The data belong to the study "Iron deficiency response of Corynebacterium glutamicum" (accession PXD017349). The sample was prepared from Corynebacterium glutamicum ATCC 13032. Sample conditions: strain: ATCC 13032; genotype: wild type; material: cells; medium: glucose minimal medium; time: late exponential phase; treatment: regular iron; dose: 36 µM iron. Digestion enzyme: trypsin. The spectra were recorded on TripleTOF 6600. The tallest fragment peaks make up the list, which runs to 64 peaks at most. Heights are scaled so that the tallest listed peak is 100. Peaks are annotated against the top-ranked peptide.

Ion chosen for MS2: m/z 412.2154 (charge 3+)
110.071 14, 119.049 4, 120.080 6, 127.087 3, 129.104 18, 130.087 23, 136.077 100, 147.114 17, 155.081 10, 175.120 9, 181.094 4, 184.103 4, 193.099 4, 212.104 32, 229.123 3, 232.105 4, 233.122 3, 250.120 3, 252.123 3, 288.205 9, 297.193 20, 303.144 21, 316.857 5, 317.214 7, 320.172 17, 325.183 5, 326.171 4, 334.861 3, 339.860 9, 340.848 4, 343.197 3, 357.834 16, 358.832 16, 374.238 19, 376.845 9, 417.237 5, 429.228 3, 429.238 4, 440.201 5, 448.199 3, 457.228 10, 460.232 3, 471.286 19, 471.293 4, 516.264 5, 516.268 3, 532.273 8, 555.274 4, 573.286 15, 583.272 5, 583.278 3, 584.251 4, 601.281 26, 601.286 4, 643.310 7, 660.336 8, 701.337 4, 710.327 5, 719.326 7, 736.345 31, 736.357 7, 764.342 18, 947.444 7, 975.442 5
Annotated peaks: imm. H (110.071), internal PG-CO (127.087), y1-NH3 (130.087), imm. Y (136.077), y1 (147.114), internal PG (155.081), internal PGG (212.104), b3++ (229.123), b2-NH3 (303.144), y3 (317.214), b2 (320.172), y4 (374.238), a3 (429.238), b3-NH3 (440.201), b3 (457.228), y5 (471.293), a5 (573.286), b5-H2O (583.272), b5-NH3 (584.251), b5 (601.286), a6 (736.357), b6 (764.342), a9 (947.444), b9 (975.442)
Best hit: YRHSGYPGGLK
ID confidence: confident
Next best: nothing close
Calculated monoisotopic mass: 1233.6255 Da
Backbone bonds with an ion: 8 of 10
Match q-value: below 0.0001
Protein: Large ribosomal subunit protein uL13 (rplM, Q8NST6)
Stretches of unproven order: Y1-R2, S4-G5